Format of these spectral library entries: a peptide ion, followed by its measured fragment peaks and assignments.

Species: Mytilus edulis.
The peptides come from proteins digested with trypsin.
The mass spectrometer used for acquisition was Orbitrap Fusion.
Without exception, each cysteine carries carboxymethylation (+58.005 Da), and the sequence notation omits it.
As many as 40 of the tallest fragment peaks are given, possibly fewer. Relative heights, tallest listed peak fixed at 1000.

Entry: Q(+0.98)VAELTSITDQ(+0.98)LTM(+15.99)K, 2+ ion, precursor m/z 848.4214
m/z=173.507, I=1000
m/z=1154.557, I=668 = y10
m/z=853.400, I=426 = y7
m/z=1090.570, I=421 = y10-CH4SO
m/z=201.088, I=413 = internal AE
m/z=1053.512, I=406 = y9
m/z=201.124, I=360 = a2
m/z=789.398, I=312 = y7-CH4SO
m/z=395.198, I=286 = y3
m/z=429.200, I=263 = b4
m/z=282.146, I=259 = b3-H2O
m/z=229.118, I=257 = b2
m/z=300.157, I=246 = b3
m/z=314.174, I=214 = internal AEL
m/z=1204.668, I=209
m/z=989.509, I=206
m/z=483.726, I=192
m/z=411.190, I=178 = b4-H2O
m/z=637.325, I=170 = y5
m/z=1267.653, I=161 = y11
m/z=752.359, I=160 = y6
m/z=688.351, I=145 = y6-CH4SO
m/z=483.651, I=145
m/z=514.293, I=143
m/z=483.571, I=141
m/z=1135.131, I=140
m/z=183.114, I=137
m/z=407.557, I=127
m/z=345.403, I=113
m/z=305.634, I=110
m/z=161.884, I=96
How sure: 99%

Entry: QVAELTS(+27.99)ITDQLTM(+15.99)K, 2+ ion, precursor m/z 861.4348
m/z=1181.578, I=1000 = y10
m/z=200.140, I=996 = a2
m/z=852.426, I=965 = y7
m/z=1117.579, I=640 = y10-CH4SO
m/z=201.088, I=570 = internal AE
m/z=228.136, I=541 = b2
m/z=411.191, I=460 = b4-NH3
m/z=1494.744, I=458 = y13
m/z=1080.529, I=437 = y9
m/z=183.114, I=436
m/z=820.437, I=423
m/z=395.198, I=409 = y3
m/z=1430.744, I=396 = y13-CH4SO
m/z=1294.665, I=368 = y11
m/z=1230.664, I=348 = y11-CH4SO
m/z=428.217, I=308 = b4
m/z=1016.533, I=280 = y9-CH4SO
m/z=282.146, I=277 = b3-NH3
m/z=299.173, I=271 = b3
m/z=788.415, I=243 = y7-CH4SO
m/z=410.207, I=241 = b4-H2O
m/z=210.125, I=229 = b2-H2O
m/z=751.372, I=227 = y6
m/z=636.342, I=207 = y5
m/z=294.151, I=206 = y2
m/z=1423.702, I=188 = y12
m/z=182.130, I=177
m/z=965.504, I=161 = y8
m/z=281.163, I=159 = b3-H2O
m/z=524.277, I=156 = b5-NH3
m/z=1359.705, I=151 = y12-CH4SO
m/z=508.283, I=144 = y4
m/z=314.173, I=137 = internal AEL
m/z=811.427, I=127
m/z=1062.520, I=122 = y9-H2O
m/z=625.324, I=117 = b6-NH3
m/z=523.294, I=117 = b5-H2O
m/z=843.428, I=117
m/z=687.371, I=105 = y6-CH4SO
m/z=541.300, I=100 = b5
How sure: 90%